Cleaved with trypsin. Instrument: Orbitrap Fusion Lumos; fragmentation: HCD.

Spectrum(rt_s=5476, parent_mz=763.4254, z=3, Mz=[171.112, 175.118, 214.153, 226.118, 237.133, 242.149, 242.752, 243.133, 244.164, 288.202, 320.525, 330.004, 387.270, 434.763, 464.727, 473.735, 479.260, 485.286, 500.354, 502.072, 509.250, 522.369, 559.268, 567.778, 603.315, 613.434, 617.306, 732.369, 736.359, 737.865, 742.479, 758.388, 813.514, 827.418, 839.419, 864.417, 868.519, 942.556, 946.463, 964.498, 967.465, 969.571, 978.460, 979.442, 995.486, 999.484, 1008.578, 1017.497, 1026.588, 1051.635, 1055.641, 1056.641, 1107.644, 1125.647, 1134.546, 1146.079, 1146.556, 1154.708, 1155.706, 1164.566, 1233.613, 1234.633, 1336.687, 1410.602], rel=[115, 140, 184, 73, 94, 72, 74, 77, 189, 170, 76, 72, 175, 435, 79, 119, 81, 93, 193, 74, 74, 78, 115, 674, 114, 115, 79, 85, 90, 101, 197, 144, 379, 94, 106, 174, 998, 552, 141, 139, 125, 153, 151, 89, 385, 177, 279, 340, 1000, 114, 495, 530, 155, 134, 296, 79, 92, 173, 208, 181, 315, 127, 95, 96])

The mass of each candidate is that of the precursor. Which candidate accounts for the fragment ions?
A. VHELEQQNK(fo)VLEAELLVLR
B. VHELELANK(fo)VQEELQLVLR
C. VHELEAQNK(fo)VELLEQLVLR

VHELEQQNK(fo)VLEAELLVLR, choice A. Matches (b and y ions) = 19 for A, 7 for B and 7 for C.

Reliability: 90%
Assigned peaks:
175.118 y1
288.202 y2
387.270 y3
500.354 y4
613.434 y5
742.479 y6
813.514 y7
942.556 y8
1055.641 y9
1154.708 y10
237.133 b2
479.260 b4
736.359 b6
864.417 b7
978.460 b8
1134.546 b9
567.778 b9^2+
1233.613 b10
617.306 b10^2+
559.268 b9-NH3^2+
243.133 EL internal
1056.641 y9 isotope
1155.706 y10 isotope